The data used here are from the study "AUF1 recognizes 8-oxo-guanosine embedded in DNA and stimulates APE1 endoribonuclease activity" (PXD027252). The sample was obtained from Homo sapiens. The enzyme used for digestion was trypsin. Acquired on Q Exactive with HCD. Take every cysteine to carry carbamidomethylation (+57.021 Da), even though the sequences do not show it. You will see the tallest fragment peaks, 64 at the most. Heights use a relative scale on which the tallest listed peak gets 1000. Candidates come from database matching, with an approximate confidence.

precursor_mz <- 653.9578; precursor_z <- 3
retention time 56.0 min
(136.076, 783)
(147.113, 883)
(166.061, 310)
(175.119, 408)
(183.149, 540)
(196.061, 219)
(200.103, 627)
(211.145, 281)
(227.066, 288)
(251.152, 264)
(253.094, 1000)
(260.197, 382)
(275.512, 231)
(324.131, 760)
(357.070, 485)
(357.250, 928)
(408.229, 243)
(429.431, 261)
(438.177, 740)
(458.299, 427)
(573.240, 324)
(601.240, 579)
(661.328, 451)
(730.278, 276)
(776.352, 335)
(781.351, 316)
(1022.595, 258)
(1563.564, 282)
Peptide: DHANYEEDENGDITPIK - 0.90
Formula: C82H122N22O34; Calculated monoisotopic mass: 1958.8494 Da; Backbone bonds with an ion: 9 of 16; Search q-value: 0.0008; Source protein: M-phase phosphoprotein 6 (MPHOSPH6, Q99547); Taxon: Homo sapiens; Order not shown by the fragments: D1-H2, E7-I13
What each peak is: immonium Y (136.08) | y1+ (147.11) | PI-CO internal (183.15) | PI internal (211.15) | b2+ (253.09) | y2+ (260.20) | b3+ (324.13) | y3+ (357.25) | b4+ (438.18) | y4+ (458.30) | a5+ (573.24) | b5+ (601.24) | b6+ (730.28)